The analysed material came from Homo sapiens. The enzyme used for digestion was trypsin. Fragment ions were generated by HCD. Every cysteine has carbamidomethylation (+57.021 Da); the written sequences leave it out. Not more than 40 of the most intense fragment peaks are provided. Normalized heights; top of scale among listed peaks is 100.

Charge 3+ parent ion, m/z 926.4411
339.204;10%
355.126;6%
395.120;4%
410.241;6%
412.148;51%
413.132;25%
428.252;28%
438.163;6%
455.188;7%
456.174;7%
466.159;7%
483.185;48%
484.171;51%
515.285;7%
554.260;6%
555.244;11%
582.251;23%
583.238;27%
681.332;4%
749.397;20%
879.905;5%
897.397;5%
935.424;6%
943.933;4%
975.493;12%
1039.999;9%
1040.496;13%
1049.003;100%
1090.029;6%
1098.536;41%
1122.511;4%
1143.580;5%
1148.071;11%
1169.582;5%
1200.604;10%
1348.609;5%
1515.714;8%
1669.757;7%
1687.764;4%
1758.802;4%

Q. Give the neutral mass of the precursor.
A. 2776.301 Da, where the mass equals 3 times (m/z − 1.00728).

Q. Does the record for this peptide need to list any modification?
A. Reportable modification: yes; cyclisation to pyroglutamate on the N-terminus.

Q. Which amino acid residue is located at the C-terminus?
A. K = lysine.

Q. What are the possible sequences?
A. [Gln->pyro-Glu]-QENGAVVPLQAGDGEEGPAPEPHSPPSK [confident]

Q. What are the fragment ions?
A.
ion	m/z
y4	428.252
y5	515.285
y7	749.397
y9	975.493
y11	1143.580
y12	1200.604
y15	1515.714
y17	1687.764
y18	1758.802
y18^2+	879.905
y19^2+	943.933
y21^2+	1049.003
y22^2+	1098.536
y23^2+	1148.071
b3	355.126
b4	412.148
b5	483.185
b6	582.251
y4-H2O	410.241
y17-H2O	1669.757
y19-NH3^2+	935.424
y21-H2O^2+	1039.999
y21-NH3^2+	1040.496
y22-NH3^2+	1090.029
b4-NH3	395.120
b5-NH3	466.159
a5	455.188
a6	554.260
int(PLQ)	339.204

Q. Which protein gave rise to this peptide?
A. Proline-rich transmembrane protein 2 (PRRT2, Q7Z6L0), residues 179 to 206.